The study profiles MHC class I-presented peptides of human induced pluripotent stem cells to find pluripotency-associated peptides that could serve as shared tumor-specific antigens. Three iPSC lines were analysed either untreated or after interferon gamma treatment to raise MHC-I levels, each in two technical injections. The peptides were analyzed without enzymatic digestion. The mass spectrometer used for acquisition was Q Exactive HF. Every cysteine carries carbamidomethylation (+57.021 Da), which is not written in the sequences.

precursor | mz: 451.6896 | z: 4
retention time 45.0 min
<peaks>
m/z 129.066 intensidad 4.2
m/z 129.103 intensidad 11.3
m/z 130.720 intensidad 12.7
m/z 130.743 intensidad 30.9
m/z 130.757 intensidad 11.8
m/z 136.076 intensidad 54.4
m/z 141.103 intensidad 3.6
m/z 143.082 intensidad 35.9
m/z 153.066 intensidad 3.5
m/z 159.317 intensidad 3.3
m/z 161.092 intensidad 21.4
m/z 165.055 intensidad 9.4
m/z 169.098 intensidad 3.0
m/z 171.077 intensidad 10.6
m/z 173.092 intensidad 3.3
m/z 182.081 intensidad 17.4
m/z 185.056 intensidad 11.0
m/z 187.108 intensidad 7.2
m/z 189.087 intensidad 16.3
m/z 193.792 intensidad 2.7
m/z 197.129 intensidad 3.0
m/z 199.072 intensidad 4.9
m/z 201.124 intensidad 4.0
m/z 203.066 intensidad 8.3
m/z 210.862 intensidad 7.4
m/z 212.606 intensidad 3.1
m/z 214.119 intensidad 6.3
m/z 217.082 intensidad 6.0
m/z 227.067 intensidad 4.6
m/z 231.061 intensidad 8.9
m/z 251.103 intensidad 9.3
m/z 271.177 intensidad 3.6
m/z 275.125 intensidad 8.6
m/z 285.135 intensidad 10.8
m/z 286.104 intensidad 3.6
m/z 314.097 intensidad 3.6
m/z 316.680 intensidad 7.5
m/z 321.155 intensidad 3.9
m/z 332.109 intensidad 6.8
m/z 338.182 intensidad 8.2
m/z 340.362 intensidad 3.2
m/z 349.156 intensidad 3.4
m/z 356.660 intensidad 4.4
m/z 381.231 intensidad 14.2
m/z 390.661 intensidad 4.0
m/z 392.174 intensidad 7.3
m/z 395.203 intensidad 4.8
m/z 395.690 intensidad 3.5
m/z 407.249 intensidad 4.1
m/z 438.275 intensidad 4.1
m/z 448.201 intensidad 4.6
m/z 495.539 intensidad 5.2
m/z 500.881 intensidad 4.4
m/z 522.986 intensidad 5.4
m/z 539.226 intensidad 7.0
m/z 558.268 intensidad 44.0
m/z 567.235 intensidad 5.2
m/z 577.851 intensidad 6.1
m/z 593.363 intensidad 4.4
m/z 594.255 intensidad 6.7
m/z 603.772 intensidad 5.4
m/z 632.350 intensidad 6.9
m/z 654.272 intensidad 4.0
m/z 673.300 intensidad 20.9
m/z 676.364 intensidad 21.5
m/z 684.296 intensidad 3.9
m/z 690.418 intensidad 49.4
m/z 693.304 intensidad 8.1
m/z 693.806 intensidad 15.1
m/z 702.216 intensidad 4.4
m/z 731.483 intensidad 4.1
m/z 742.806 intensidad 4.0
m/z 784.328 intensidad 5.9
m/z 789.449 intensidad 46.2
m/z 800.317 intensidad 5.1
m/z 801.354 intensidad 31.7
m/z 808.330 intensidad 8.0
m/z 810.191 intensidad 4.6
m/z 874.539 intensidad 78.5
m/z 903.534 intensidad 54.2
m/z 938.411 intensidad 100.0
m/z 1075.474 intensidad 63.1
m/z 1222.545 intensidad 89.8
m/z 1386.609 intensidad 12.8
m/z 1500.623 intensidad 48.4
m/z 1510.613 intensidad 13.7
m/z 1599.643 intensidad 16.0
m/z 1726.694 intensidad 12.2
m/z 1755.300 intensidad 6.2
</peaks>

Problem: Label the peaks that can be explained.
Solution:
182.081 y(1)
338.182 y(2)
558.268 y(4)
673.300 y(5)
801.354 y(6)
938.411 y(7)
1075.474 y(8)
1222.545 y(9)
693.304 y(10)^2+
1500.623 y(11)
500.881 y(11)^3+
808.330 y(12)^2+
539.226 y(12)^3+
189.087 b(2)
321.155 y(2)-17
784.328 y(6)-17
392.174 y(6)-18^2+
684.296 y(10)-18^2+
171.077 b(2)-18
286.104 b(3)-18
161.092 a(2)
199.072 int TD-18
203.066 int DD-28
217.082 int TD
231.061 int DD
275.125 int HH
285.135 int FH
314.097 int TDD-18
332.109 int TDD
448.201 int YFH
136.076 imm. Y

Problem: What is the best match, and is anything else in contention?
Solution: STDDYFHHQDGYRY - 0.99

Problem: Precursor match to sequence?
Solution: Calc. m/z 451.6894, error +0.5 ppm.

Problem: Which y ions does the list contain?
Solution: y1, y2, y4, y5, y6, y7, y8, y9, y10, y11 and y12.

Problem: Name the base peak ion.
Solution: The ion y(7) gives the peak at m/z 938.411; it corresponds to the last 7 residues (HQDGYRY), charge 1+.

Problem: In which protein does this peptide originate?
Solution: NEDD4-binding protein 2-like 2 (N4BP2L2, Q92802), residues 433 to 446.